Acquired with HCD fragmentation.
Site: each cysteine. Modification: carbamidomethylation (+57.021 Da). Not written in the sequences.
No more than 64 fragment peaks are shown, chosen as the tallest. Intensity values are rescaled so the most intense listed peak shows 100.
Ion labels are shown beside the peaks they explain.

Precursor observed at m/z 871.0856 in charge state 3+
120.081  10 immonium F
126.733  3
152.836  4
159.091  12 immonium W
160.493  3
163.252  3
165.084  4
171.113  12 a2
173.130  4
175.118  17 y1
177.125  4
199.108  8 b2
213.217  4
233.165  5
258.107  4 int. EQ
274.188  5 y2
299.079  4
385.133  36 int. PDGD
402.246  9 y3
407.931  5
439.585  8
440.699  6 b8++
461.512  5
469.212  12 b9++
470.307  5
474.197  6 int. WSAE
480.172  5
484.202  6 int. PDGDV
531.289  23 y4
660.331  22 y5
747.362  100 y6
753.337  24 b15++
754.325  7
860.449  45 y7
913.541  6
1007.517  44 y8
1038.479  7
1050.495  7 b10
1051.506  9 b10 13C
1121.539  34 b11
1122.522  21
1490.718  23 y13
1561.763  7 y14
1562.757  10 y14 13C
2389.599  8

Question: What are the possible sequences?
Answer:
- PTWSAEAHGLAPDGDVFLSEEQVR, 0.99